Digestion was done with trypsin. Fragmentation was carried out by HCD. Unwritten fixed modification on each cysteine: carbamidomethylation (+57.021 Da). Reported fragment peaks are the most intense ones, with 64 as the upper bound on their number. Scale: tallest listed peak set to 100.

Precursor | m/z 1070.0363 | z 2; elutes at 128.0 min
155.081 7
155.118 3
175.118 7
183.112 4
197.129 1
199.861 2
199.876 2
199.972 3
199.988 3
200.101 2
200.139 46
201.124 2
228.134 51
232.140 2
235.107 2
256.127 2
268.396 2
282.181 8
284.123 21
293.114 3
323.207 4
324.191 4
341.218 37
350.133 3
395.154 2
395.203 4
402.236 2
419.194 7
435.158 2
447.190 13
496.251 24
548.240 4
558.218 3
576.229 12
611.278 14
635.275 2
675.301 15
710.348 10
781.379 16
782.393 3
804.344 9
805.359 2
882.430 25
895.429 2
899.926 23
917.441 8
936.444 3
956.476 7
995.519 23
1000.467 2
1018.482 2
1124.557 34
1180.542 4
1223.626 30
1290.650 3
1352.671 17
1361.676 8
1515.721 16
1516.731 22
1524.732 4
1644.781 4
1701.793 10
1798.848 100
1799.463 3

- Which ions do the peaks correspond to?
  175.12: y1 | 232.14: y2 | 395.20: y3 | 496.25: y4 | 611.28: y5 | 710.35: y6 | 781.38: y7 | 882.43: y8 | 995.52: y9 | 1124.56: y10 | 1223.63: y11 | 1352.67: y12 | 1515.72: y13 | 1644.78: y14 | 1701.79: y15 | 1798.85: y16 | 899.93: y16++ | 956.48: y17++ | 228.13: b2 | 341.22: b3 | 323.21: b3-H2O | 324.19: b3-NH3 | 200.14: a2 | 155.08: int PG | 284.12: int PGE | 293.11: int EY | 350.13: int GEY | 447.19: int PGEY | 576.23: int PGEYE | 675.30: int PGEYEV | 1516.73: y13 isotope

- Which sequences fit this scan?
  NLLPGEYEVELTAVDTYGR
Probability: 99%